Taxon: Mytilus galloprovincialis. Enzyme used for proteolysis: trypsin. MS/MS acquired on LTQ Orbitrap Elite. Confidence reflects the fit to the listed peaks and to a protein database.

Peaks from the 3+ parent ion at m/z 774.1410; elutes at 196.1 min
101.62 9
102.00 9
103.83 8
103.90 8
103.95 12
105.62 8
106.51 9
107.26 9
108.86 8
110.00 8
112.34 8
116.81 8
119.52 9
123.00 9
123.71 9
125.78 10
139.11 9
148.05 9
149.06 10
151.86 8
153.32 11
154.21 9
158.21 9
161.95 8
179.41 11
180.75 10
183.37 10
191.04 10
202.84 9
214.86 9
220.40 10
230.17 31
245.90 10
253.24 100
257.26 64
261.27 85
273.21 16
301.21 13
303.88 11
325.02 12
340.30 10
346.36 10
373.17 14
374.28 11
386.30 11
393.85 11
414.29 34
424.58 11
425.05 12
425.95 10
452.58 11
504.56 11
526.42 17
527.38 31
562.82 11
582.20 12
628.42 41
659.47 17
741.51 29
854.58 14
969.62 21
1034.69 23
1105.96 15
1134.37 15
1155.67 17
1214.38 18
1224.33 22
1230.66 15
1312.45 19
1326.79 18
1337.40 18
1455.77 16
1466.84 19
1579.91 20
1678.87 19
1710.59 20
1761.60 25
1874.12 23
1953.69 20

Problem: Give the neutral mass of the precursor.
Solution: Taking the proton mass 1.00728 off the m/z and then multiplying by 3 gives 2319.401 Da.

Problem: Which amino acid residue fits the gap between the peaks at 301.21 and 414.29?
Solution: The difference is 113.08, which corresponds to leucine or isoleucine (L/I), residue mass 113.08.

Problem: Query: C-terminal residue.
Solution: K, lysine.

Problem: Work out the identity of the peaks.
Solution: [(1034.69, "y_5"), (1466.84, "y_9"), (1579.91, "y_10 +I"), (301.21, "b_1 +(+229.16)-A"), (414.29, "b_2 +L"), (527.38, "b_3 +I"), (628.42, "b_4 +T"), (741.51, "b_5 +I"), (854.58, "b_6 +I"), (969.62, "b_7 +D"), (1155.67, "b_9 +EG"), (273.21, "a_1"), (386.30, "a_2"), (230.17, "intact tag")]

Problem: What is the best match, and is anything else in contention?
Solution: (+229.16)-ALITIIDEGMTSIK(+229.16)K(+229.16)
ID confidence: almost certain, 99%

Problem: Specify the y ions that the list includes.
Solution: y5, y9 and y10.